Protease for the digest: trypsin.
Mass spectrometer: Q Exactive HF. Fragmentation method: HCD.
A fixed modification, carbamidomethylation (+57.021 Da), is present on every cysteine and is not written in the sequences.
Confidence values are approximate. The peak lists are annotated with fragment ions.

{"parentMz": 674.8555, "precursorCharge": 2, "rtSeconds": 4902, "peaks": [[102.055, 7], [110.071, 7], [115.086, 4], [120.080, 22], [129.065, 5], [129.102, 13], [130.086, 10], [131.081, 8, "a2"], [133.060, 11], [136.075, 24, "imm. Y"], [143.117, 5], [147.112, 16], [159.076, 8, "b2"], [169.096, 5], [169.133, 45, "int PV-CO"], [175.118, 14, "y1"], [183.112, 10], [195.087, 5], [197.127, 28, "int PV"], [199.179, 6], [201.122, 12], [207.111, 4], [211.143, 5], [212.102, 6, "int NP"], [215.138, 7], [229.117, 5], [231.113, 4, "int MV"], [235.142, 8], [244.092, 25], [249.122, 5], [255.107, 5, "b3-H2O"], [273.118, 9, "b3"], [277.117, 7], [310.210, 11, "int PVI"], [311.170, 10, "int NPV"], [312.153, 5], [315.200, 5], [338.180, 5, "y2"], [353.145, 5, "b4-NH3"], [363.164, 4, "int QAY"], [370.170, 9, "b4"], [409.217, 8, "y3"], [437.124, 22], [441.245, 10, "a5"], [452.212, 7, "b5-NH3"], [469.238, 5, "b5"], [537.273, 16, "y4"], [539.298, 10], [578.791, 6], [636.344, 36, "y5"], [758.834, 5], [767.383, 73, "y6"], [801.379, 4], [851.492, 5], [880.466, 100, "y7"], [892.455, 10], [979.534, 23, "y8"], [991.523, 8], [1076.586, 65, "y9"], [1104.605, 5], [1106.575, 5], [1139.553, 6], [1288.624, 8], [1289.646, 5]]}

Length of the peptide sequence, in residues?
The peptide is 12 residues long.

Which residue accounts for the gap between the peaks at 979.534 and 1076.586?
It works out to 97.052, which fits proline (P) (residue mass 97.053).

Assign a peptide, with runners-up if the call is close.
ASNPVIMVQAYR 99%